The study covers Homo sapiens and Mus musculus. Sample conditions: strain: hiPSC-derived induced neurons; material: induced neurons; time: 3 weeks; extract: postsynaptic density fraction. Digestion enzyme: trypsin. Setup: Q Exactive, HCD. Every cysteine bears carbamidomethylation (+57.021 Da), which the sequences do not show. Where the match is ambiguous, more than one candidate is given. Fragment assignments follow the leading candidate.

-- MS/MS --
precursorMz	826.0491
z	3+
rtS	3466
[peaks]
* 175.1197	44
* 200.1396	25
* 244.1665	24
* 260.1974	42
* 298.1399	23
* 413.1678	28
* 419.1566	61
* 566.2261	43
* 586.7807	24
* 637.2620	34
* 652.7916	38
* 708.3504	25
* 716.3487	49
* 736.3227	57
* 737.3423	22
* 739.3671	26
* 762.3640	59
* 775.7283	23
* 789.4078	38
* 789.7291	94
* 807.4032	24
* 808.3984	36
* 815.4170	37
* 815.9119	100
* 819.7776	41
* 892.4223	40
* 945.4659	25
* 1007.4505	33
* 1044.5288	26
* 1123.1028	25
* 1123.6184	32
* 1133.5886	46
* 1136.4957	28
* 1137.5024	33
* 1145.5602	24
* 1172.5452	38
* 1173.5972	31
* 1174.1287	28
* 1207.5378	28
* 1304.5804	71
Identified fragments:
* 637.2620 = y5
* 892.4223 = y8
* 1007.4505 = y9
* 1136.4957 = y10
* 1207.5378 = y11
* 1304.5804 = y12
* 652.7916 = y12++
* 716.3487 = b6
* 815.4170 = b7
* 1172.5452 = b11
* 298.1399 = internal PAE
* 413.1678 = internal PAED
* 1137.5024 = y10 M+1
ID: CPVM[Oxidation]LVVGDNAPAEDGVVECNSK
Probability: 90%
Modified residues: oxidation on M4
Molecular formula: C101H166N28O38S3
Precursor mass error: +7.1 ppm
Bond coverage: 8 of 22
Protein: Protein NDRG4 (NDRG4, Q9ULP0)
Observed mass: 2475.125 Da